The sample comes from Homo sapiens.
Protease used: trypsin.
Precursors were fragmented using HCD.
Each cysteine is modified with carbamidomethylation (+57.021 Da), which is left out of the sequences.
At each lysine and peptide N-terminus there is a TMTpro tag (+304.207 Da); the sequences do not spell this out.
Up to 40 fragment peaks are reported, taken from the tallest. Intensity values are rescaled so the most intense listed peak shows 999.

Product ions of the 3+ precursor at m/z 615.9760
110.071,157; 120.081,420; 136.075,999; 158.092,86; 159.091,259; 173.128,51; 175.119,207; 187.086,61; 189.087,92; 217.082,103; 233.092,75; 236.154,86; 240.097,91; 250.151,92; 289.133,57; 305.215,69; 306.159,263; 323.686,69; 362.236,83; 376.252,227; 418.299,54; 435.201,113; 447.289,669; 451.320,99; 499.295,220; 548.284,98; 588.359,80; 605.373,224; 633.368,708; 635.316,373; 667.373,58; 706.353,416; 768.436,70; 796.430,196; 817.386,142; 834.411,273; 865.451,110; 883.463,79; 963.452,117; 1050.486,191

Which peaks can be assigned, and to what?
Y immonium at 136.075, y(1)-NH3 at 158.092, W immonium at 159.091, y(1) at 175.119, internal SE-CO at 189.087, internal SE at 217.082, y(2)-NH3 at 289.133, whole tag at 305.215, y(2) at 306.159, b(1) at 376.252, y(3) at 435.201, b(2) at 447.289, y(4) at 548.284, a(3) at 605.373, b(3) at 633.368, y(5) at 635.316, y(6) at 706.353, a(4) at 768.436, b(4) at 796.430, y(7)-NH3 at 817.386, y(7) at 834.411, b(5)-H2O at 865.451, b(5) at 883.463, y(8) at 963.452, y(9) at 1050.486

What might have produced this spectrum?
AAWYSEQASIEMR
Certainty: very strong
Next best: n/a

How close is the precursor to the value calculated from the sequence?
m/z (calc) = 615.9757; error = +0.5 ppm.

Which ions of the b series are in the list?
b1, b2, b3, b4 and b5.